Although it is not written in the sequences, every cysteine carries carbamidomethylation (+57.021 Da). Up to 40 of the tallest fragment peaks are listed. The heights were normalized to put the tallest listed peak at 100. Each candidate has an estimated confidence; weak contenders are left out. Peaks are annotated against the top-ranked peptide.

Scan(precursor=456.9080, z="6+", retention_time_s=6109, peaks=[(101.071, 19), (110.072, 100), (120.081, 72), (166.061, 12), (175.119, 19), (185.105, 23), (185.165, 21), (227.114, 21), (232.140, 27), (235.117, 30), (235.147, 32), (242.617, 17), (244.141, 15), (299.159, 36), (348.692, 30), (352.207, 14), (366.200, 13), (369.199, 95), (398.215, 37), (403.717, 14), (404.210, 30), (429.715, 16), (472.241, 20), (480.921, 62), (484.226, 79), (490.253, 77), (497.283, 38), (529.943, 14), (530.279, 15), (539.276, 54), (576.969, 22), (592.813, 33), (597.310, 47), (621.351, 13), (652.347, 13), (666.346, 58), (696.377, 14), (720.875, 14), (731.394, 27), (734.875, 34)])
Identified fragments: [(175.12, "y(1)"), (232.14, "y(2)"), (369.20, "y(3)"), (185.11, "y(3)++"), (484.23, "y(4)"), (242.62, "y(4)++"), (597.31, "y(5)"), (299.16, "y(5)++"), (696.38, "y(6)"), (348.69, "y(6)++"), (244.14, "b(2)"), (398.22, "b(4)"), (497.28, "b(5)"), (731.39, "b(7)"), (366.20, "b(7)++"), (472.24, "b(9)++"), (592.81, "b(11)++"), (666.35, "b(12)++"), (734.88, "b(13)++"), (490.25, "b(13)+++"), (539.28, "b(14)+++"), (576.97, "b(15)+++"), (403.72, "y(7)-H2O++"), (404.21, "y(7)-NH3++"), (227.11, "b(2)-NH3"), (235.12, "internal-PH"), (101.07, "immonium Q"), (110.07, "immonium H"), (120.08, "immonium F")]
Possible identities:
  SRPGVPHPDIQFHFLPSQVIDHGR - 99%
Modifications: none | Mass error: -0.0 ppm | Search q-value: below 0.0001 | Observed mass: 2735.404 Da

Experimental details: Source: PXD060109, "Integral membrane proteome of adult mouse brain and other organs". Organism of origin: Mus musculus. Experimental condition: genotype: wild type; material: kidney; extract: integral membrane fraction (carbonate-extracted); time: adult. Digest: trypsin.